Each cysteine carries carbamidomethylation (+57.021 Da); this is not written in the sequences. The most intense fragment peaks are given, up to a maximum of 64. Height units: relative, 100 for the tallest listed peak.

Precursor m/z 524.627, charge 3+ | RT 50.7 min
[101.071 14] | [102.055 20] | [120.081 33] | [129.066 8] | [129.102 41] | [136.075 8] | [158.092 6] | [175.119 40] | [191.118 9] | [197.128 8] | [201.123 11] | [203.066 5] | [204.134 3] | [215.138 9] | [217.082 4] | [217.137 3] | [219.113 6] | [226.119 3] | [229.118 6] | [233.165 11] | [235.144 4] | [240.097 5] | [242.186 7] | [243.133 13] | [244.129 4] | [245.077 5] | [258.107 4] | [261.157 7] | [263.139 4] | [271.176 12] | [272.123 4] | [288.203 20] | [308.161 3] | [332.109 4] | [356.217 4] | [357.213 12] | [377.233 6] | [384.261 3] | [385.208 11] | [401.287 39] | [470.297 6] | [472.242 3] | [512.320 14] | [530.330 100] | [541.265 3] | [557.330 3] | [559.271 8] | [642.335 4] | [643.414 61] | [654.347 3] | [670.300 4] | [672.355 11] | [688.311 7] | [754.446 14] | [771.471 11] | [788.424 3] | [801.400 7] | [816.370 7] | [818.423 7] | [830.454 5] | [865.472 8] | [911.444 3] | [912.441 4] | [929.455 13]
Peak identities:
* 530.330 = y4
* 643.414 = y5
* 175.119 = y1
* 401.287 = y3
* 102.055 = imm(E)
* 288.203 = y2
* 101.071 = imm(Q)
* 754.446 = y6-NH3
* 512.320 = y4-H2O
* 929.455 = b8
* 243.133 = IE internal
* 271.176 = y2-NH3
* 357.213 = b3
* 672.355 = b6
* 771.471 = y6
* 201.123 = LS internal
* 215.138 = IE-CO internal
* 242.186 = b2
* 801.400 = b7
* 229.118 = DL internal
* 470.297 = b4
* 158.092 = y1-NH3
* 377.233 = y6-H2O++
* 240.097 = EQ-H2O internal
* 245.077 = DE internal
* 203.066 = SD internal
* 244.129 = KD internal
* 332.109 = SDE internal
* 356.217 = IEL internal
* 258.107 = EQ internal
* 912.441 = b8-H2O M+1
* 217.082 = DE-CO internal
* 911.444 = b8-H2O
* 384.261 = y3-NH3
* 557.330 = b5
* 654.347 = b6-H2O
Suggested sequence: IKDLSDEQIELLR - 0.95
Mods: none | Intensity explained: 69% | Backbone bonds with an ion: 11 of 12 | Measured neutral mass: 1570.859 Da | Residues whose order the peaks leave open: I1-K2

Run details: Digested with trypsin. Recorded on Q Exactive.